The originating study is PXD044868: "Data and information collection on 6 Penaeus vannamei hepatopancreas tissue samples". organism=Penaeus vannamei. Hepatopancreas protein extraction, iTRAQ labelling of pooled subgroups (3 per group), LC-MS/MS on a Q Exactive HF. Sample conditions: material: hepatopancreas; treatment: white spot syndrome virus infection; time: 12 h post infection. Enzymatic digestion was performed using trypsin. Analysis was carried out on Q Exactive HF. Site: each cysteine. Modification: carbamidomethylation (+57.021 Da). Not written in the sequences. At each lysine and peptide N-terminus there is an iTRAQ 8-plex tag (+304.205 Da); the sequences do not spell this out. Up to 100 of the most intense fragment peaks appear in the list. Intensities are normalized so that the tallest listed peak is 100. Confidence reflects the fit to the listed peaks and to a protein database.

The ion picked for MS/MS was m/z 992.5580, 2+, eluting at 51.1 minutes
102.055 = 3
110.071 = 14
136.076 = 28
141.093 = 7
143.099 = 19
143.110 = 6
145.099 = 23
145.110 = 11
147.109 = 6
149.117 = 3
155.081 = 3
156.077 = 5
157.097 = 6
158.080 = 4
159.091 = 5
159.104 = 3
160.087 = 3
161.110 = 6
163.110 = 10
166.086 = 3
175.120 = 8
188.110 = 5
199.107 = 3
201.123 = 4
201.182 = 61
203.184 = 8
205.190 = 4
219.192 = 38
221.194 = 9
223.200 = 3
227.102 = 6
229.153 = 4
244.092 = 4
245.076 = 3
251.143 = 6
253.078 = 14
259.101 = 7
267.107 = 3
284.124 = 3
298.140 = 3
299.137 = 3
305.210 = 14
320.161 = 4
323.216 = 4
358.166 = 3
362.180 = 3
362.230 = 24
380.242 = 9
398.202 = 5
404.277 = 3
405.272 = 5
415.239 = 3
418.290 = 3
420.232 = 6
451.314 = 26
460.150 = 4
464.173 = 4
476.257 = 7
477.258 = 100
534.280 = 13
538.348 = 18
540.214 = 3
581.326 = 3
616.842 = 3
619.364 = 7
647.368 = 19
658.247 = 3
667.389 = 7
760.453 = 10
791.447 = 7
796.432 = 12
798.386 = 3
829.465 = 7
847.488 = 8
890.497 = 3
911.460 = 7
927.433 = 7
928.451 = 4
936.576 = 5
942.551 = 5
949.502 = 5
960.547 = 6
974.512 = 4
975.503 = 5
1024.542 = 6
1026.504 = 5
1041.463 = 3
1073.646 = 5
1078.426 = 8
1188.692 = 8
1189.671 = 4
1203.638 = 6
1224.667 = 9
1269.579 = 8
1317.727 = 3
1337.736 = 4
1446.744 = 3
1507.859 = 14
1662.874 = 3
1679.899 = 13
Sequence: GN[+0.9840]GIISLLDEESK (near certain)
Modified residues: deamidation on N2; Share of listed intensity explained: 37%; Bonds covered: 12 of 12; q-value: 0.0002; Source protein: Myosin heavy chain 95F (C7M84_004924, A0A3R7N3Q3); Location: 524-536; Taxon: Penaeus vannamei
Ions assigned: immonium E = 102.055 | intact tag = 305.210 | b1 = 362.230 | y1 = 451.314 | b2 = 477.258 | b3 = 534.280 | y2 = 538.348 | b4 = 647.368 | y3 = 667.389 | b5 = 760.453 | y4 = 796.432 | b6-H2O = 829.465 | b6 = 847.488 | y5 = 911.460 | b7-H2O = 942.551 | y6 = 1024.542 | b8 = 1073.646 | b9 = 1188.692 | y8 = 1224.667 | b10 = 1317.727 | y9 = 1337.736 | b11 = 1446.744 | y11 = 1507.859